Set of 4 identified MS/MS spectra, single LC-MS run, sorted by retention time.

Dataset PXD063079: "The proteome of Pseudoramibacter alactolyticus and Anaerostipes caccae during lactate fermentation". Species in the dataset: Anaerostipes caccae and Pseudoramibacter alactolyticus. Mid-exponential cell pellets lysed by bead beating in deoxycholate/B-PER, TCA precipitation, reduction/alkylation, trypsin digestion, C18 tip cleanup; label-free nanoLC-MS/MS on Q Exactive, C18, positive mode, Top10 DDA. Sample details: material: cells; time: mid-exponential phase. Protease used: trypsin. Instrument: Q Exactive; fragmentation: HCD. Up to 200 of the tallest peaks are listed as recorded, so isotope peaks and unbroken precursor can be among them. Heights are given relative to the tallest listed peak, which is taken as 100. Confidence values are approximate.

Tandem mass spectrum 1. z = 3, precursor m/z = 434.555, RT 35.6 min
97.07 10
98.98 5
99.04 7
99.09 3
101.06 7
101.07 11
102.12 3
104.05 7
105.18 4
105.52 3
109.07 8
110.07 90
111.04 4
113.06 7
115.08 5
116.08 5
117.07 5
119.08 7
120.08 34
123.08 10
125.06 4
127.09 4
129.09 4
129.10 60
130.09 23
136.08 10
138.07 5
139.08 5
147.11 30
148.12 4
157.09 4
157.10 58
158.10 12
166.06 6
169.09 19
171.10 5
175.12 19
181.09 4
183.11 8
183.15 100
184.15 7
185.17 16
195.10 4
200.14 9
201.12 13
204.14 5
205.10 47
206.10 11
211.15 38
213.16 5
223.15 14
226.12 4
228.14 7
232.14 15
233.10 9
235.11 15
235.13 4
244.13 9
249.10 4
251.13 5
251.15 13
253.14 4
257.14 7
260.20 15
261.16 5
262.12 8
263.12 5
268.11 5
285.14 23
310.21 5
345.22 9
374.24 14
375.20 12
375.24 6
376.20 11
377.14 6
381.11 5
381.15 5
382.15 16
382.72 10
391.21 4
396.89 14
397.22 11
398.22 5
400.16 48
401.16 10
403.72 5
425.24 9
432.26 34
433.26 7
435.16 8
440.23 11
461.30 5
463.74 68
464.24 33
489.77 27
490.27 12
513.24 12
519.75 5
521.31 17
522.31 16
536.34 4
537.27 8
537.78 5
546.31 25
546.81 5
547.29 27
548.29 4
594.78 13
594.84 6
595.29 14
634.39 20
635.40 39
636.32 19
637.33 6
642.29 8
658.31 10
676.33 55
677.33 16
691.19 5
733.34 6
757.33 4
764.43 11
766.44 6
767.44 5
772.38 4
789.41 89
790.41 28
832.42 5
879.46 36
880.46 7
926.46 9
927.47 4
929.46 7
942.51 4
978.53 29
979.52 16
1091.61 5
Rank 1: IDFHLEDSIGR (firm, 99%)
Peaks accounted for: y1 +R (175.12); y2 +G (232.14); y3 +I (345.22); y4 +S (432.26); y5 +D (547.29); y6 +E (676.33); y7 +L (789.41); y8 +H (926.46); y8^2+ (463.74); y9^2+ +F (537.27); y10^2+ +D (594.78); b4 (513.24); y6-H2O (658.31); y7-NH3 (772.38); a2 (201.12); int FHL (398.22); int DFH (400.16); H immonium (110.07); F immonium (120.08); int DFH iso1 (401.16); y4 iso1 (433.26); y8^2+ iso1 (464.24); y5 iso1 (548.29); y10^2+ iso1 (595.29); y6 iso1 (677.33); y7 iso1 (790.41); y8 iso1 (927.47)

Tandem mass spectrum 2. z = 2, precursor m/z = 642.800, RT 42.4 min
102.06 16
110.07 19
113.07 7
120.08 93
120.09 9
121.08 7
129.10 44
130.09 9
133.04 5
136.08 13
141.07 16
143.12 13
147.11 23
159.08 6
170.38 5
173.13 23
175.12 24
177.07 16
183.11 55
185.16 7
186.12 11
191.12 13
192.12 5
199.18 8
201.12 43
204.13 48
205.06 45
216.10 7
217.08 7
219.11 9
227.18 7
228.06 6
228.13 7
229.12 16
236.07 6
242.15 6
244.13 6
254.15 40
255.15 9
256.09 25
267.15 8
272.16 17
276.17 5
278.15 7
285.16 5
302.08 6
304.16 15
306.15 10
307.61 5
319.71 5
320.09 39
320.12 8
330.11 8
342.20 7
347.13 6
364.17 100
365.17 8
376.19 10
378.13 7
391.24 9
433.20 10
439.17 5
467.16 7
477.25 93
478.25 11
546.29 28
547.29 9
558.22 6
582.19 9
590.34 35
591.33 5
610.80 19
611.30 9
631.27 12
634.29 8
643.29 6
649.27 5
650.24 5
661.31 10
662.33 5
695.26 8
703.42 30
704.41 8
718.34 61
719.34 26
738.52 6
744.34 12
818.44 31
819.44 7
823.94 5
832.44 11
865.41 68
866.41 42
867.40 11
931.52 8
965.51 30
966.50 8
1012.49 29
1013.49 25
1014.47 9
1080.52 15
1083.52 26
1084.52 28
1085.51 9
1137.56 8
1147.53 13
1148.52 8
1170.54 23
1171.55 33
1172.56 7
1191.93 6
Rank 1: M[Oxidation]GDFDLILC[Carbamidomethyl]GK (good, 90%)
Peaks accounted for: y1 +K (147.11); y2 +G (204.13); y3 +C[Carbamidomethyl] (364.17); y4 +L (477.25); y5 +I (590.34); y6 +L (703.42); y7 +D (818.44); y8 +F (965.51); y10 +GD (1137.56); b2 +M[Oxidation]G (205.06); b3 +D (320.09); b4 +F (467.16); b5 +D (582.19); y1-H2O (129.10); y1-NH3 (130.09); y2-H2O (186.12); b2-CH4SO (141.07); b3-CH4SO (256.09); b3-H2O (302.08); a2 (177.07); a4 (439.17); prec-CH4SO^2+ (610.80); prec-NH3^2+ (634.29); int GDF (320.12); int DLI (342.20); int FDL (376.19); int DFD (378.13); F immonium (120.08); C(cam) immonium (133.04); F immonium iso1 (121.08); y3 iso1 (365.17); y4 iso1 (478.25); prec-CH4SO^2+ iso1 (611.30); y7 iso1 (819.44)
Further peaks fit a co-eluting peptide: ISAFFGDLEER, charge 2, m/z 642.32; its peaks: y1 (175.12); b2 (201.12); b3 (272.16); y2 (304.16); y3 (433.20); y4 (546.29); y5 (661.31); y6 (718.34); y7 (865.41); y10 (1170.54)

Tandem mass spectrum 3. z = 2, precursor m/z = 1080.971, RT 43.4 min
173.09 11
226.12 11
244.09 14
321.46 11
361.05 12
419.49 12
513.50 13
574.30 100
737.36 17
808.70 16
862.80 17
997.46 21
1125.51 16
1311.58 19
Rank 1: TAAGGEAYEWQEMYPQMAK (good, 90%)
Peaks accounted for: y5 (574.30); y6 +Y (737.36); y8 +EM (997.46); y9 +Q (1125.51); y10 +W (1311.58); b2 +TA (173.09); b3-H2O (226.12); int GGE (244.09)

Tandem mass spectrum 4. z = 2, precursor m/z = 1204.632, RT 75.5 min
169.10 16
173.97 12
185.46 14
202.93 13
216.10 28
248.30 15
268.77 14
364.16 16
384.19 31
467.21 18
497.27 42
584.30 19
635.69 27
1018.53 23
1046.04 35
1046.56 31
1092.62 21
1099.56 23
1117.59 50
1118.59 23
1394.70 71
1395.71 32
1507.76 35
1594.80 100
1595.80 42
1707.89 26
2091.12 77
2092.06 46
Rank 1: GFIPASQLSLNYVEDLNTWLK (good, 90%)
Peaks accounted for: y8 (1018.53); y9 +V (1117.59); y11 +NY (1394.70); y12 +L (1507.76); y13 +S (1594.80); y14 +L (1707.89); y18 (2091.12); y18^2+ (1046.04); y9-H2O (1099.56); int PA (169.10); int SQ (216.10); int PASQ (384.19); int PASQL (497.27); int PASQLS (584.30); y9 iso1 (1118.59); y11 iso1 (1395.71); y13 iso1 (1595.80)